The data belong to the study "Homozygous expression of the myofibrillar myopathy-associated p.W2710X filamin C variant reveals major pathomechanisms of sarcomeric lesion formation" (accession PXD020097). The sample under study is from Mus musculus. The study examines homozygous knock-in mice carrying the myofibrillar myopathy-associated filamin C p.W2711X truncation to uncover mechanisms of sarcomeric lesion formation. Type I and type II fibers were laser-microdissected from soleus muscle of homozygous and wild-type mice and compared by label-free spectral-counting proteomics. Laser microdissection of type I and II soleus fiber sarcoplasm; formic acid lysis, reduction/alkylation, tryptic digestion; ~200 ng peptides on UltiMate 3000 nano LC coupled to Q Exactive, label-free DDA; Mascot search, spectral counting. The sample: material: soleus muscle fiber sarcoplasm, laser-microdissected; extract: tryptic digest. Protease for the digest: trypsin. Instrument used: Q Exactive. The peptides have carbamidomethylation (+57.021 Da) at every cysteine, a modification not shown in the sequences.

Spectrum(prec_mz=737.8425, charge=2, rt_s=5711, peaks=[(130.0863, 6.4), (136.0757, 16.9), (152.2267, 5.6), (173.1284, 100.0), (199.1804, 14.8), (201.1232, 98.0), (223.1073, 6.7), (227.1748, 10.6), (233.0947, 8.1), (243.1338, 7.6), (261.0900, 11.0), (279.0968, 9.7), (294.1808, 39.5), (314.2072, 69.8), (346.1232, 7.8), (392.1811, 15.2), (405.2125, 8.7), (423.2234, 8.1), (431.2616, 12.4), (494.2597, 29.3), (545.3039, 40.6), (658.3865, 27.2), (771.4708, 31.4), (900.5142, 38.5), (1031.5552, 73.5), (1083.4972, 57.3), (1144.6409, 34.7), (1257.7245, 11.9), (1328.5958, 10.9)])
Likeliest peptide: (+27.99)-SYLSEEMIAEFK
Assignment confidence: more likely than not
Alternatives: S(+27.99)YLSEEMIAEFK, less likely
Too few site-determining ions to place the modification firmly.
Ions assigned under the best match: y2 at 294.1808 | y3 at 423.2234 | y4 at 494.2597 | y9 at 1083.4972 | b2 at 279.0968 | b3 at 392.1811 | y1-NH3 at 130.0863 | y3-H2O at 405.2125 | b2-H2O at 261.0900 | int SEE at 346.1232 | imm(Y) at 136.0757